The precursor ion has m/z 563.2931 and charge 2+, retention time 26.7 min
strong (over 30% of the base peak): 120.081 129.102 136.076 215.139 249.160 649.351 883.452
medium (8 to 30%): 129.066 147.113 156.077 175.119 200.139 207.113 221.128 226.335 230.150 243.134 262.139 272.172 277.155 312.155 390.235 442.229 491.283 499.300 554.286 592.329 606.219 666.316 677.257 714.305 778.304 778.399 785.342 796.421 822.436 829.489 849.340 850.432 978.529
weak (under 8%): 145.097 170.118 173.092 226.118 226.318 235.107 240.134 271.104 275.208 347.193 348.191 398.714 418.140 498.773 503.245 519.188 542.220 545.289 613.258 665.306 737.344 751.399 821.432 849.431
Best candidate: EISFGTTKDK
Est. probability: 99%
Modifications: none; Molecular formula: C49H80N12O18; Calculated monoisotopic mass: 1124.5714 Da; Precursor error: +0.3 ppm; Matched intensity: 48%; Cleavages seen: 9 of 9; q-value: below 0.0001; Protein match: T-complex protein 1 subunit epsilon (Cct5, Q68FQ0); Position in protein: 361-370; Taxon: Rattus norvegicus; Order not fixed by the main ion series: none
Explained peaks: y1 147.113, y2 262.139, y3 390.235, y4 491.283, y5 592.329, y6 649.351, y7 796.421, y7^2+ 398.714, y8 883.452, y8^2+ 442.229, y9^2+ 498.773, b2 243.134, y1-H2O 129.102, y9-H2O 978.529, b3-H2O 312.155, a2 215.139, prec-H2O^2+ 554.286, ISF internal 348.191, imm(F) 120.081

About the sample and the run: The analysed material came from Rattus norvegicus. Recorded for this sample: strain: Brown Norway; material: visual cortex. Proteins were digested with trypsin. Acquired on Orbitrap Exploris 480.